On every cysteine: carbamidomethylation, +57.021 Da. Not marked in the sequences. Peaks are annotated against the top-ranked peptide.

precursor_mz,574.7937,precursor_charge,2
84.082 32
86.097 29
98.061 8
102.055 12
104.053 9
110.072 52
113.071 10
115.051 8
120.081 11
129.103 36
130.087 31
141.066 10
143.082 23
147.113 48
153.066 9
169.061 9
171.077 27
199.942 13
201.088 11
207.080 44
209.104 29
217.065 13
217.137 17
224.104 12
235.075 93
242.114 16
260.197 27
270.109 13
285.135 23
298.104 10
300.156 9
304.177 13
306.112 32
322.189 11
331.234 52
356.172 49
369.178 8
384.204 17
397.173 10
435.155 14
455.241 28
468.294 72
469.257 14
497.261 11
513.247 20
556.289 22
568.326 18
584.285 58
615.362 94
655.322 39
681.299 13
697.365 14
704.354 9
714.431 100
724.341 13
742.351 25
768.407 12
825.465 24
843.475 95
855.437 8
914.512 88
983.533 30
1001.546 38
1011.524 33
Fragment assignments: y1 +K 147.11; y2 +L 260.20; y3 +A 331.23; y4 +H 468.29; y5 +F 615.36; y6 +V 714.43; y7 +E 843.48; y8 +A 914.51; y9 +S 1001.55; b2 +M(ox)S 235.08; b3 +A 306.11; b4 +E 435.16; b6 +VF 681.30; y1-H2O 129.10; y1-NH3 130.09; y7-H2O 825.47; y9-H2O 983.53; b2-CH4SO 171.08; b2-H2O 217.07; b3-CH4SO 242.11; a2 207.08; internal AE 201.09; internal HA 209.10; internal FH 285.14; internal AEV 300.16; internal HAL 322.19; internal FHA 356.17; internal VFH 384.20; internal VFHA 455.24; internal FHAL 469.26; internal EVFH 513.25; immonium K-NH3 84.08; immonium L/I 86.10; immonium E 102.06; immonium M 104.05; immonium H 110.07; immonium F 120.08
Suggested sequence: M(ox)SAEVFHALK
Confidence in the match: 99%
Molecular formula: C51H81N13O15S
Explained intensity: 76%
Bond coverage: 9 of 9
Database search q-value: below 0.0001
Observed mass: 1147.573 Da
Residues whose order the peaks leave open: none

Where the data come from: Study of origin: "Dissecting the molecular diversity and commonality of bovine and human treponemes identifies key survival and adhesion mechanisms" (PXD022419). Sample conditions: organism: Treponema phagedenis; material: cell pellet. Enzyme: trypsin. Spectra were acquired on Q Exactive.